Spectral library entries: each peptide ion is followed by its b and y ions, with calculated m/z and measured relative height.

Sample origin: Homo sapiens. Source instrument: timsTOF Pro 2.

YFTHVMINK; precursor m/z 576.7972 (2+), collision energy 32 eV
- 311.139 77 = b2
- 374.240 47 = y3
- 412.187 100 = b3
- 505.280 76 = y4
- 549.246 73 = b4
- 604.349 58 = y5
- 741.408 94 = y6
- 779.354 54 = b6
- 842.455 85 = y7
- 892.439 64 = b7
- 1006.482 66 = b8

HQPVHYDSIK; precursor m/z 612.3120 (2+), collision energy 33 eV
- 266.125 45 = b2
- 599.305 88 = b5
- 625.319 100 = y5
- 762.368 49 = b6
- 762.378 53 = y6
- 861.446 39 = y7
- 877.395 93 = b7
- 958.499 48 = y8
- 1077.511 71 = b9
- 1086.558 17 = y9

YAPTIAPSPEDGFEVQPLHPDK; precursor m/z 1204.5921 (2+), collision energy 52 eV
- 546.292 63 = b5
- 617.329 100 = b6
- 706.388 34 = y6
- 834.447 30 = y7
- 1266.648 37 = y11

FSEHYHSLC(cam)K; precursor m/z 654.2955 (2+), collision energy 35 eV
- 507.260 79 = y4
- 664.273 56 = b5
- 801.331 46 = b6
- 807.382 100 = y6
- 1001.448 61 = b8
- 1073.483 51 = y8

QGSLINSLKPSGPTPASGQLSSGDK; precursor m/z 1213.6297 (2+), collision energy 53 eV
- 406.193 89 = y4
- 493.225 54 = y5
- 499.287 100 = b5
- 606.309 97 = y6
- 734.368 41 = y7
- 791.389 53 = y8
- 941.541 11 = b9
- 949.458 48 = y10
- 1301.633 78 = y14
- 1485.718 44 = y16

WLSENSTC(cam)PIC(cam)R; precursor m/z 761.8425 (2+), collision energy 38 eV
- 300.171 73 = b2
- 335.150 79 = y2
- 545.286 72 = y4
- 705.317 94 = y5
- 806.365 70 = y6
- 1007.440 43 = y8
- 1136.482 100 = y9
- 1223.514 24 = y10
- 1336.598 59 = y11

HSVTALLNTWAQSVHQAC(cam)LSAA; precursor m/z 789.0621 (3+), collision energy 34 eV
- 361.208 36 = y4
- 418.735 60 = b8++
- 425.214 43 = b4
- 469.259 100 = b9++
- 496.251 18 = b5
- 522.251 61 = y10++
- 562.298 51 = b10++
- 592.276 65 = y6
- 597.817 46 = b11++
- 609.336 40 = b6
- 661.846 37 = b12++
- 705.362 51 = b13++
- 720.334 22 = y7
- 722.420 60 = b7
- 836.462 79 = b8
- 857.393 40 = y8
- 922.974 99 = b17++
- 935.467 78 = y17++
- 937.510 46 = b9
- 1002.989 64 = b18++
- 1059.531 64 = b19++
- 1242.590 36 = y12
- 1322.685 22 = b12

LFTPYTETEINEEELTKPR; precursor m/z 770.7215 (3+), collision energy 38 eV
- 261.160 56 = b2
- 272.172 45 = y2
- 362.207 88 = b3
- 400.267 50 = y3
- 501.314 62 = y4
- 558.288 29 = y9++
- 614.398 67 = y5
- 614.830 46 = y10++
- 743.441 52 = y6
- 844.921 100 = y14++
- 852.414 43 = b7
- 872.484 55 = y7
- 926.452 50 = y15++
- 953.461 47 = b8
- 974.979 64 = y16++
- 1019.996 6 = b17++
- 1025.502 65 = y17++
- 1115.569 68 = y9
- 1228.653 43 = y10
- 1458.743 65 = y12

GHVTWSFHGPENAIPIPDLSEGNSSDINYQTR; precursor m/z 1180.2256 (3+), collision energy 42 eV
- 567.289 25 = y4
- 681.331 100 = y5
- 767.365 56 = b14++
- 815.892 67 = b15++
- 872.434 33 = b16++
- 898.408 83 = y16++
- 1003.477 83 = y18++
- 1060.019 38 = y19++
- 1197.549 70 = y10
- 1254.571 85 = y11
- 1373.131 67 = b26++